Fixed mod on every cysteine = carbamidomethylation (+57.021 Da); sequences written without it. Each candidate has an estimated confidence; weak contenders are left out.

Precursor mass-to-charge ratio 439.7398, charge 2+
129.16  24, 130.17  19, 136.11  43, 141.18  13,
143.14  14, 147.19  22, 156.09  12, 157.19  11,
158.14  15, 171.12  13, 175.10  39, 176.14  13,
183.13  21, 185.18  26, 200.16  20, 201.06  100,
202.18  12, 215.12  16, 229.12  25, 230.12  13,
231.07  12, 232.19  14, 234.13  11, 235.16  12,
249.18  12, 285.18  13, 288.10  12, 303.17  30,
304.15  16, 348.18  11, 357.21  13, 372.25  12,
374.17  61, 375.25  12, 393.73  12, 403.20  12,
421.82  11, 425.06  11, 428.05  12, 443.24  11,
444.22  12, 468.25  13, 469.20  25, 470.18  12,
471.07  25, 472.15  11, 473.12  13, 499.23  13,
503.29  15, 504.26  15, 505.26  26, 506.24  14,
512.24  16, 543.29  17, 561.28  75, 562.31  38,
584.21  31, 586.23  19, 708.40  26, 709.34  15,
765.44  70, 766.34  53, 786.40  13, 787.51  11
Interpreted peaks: 175.10 -> y1 +R; 304.15 -> y2 +E; 403.20 -> y3 +V; 504.26 -> y4 +T; 561.28 -> y5 +G; 708.40 -> y6 +F; 765.44 -> y7 +G; 171.12 -> b2 +LG; 543.29 -> y5-H2O; 357.21 -> b4-H2O; 143.14 -> a2; 709.34 -> y6 M+1
Possible sequences: {"LGFGTVER": "almost certain"}
Molecular formula: C39H63N11O12 | Intensity explained: 24% | Cleavages seen: 7 of 7 | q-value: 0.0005 | Taxon: Trichodesmium erythraeum | Measured neutral mass: 877.465 Da | Order not shown by the fragments: none

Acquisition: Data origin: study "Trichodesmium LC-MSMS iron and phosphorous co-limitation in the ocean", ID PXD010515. The sample derives from Trichodesmium erythraeum IMS101. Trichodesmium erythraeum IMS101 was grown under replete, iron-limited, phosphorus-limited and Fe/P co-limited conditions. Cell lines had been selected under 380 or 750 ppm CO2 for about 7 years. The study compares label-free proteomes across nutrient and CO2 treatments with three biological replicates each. Recorded for this sample: strain: IMS101. Peptides were generated by digestion with trypsin. Spectrometer: Orbitrap Fusion. Fragment tolerance: 0.5 m/z.